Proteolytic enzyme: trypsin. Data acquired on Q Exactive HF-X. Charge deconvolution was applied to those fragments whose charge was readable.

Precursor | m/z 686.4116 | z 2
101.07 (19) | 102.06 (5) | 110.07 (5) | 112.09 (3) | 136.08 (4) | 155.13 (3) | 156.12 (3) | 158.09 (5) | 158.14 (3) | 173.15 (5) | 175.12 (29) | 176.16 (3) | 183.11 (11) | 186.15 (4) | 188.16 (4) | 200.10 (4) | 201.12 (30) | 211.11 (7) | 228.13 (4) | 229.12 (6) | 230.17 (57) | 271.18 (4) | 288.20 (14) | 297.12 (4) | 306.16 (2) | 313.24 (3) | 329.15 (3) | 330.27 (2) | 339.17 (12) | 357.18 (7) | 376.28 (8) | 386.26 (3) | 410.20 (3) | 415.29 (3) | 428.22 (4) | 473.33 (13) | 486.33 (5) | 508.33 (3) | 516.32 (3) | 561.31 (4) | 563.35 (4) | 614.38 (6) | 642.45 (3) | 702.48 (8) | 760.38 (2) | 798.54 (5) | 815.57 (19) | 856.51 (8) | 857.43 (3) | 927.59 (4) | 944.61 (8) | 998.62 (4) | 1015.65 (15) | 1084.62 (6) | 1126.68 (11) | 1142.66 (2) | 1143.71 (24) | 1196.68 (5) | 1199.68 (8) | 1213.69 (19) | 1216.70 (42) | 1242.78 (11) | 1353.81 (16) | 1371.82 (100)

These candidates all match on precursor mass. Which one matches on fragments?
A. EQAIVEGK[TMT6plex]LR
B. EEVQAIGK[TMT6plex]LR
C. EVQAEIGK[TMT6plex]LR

Pick C, EVQAEIGK[TMT6plex]LR. b and y ions matched to peaks: 6 for A, 6 for B and 13 for C.

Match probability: 99%
Identified fragments: imm. Q (101.07), a1 (102.06), imm. R-NH3 (112.09), y1-NH3 (158.09), y1 (175.12), a2 (201.12), b2-H2O (211.11), b2 (229.12), tag ion (230.17), y2-NH3 (271.18), y2 (288.20), int. QAE (329.15), b3-H2O (339.17), b3 (357.18), b4-H2O (410.20), b4 (428.22), y7++ (508.33), y8-H2O++ (563.35), y4 (702.48), y5-NH3 (798.54), y5 (815.57), y6-NH3 (927.59), y6 (944.61), y7-NH3 (998.62), y7 (1015.65), b8 (1084.62), y8-NH3 (1126.68), y8 (1143.71), y9 (1242.78), precursor (1371.82)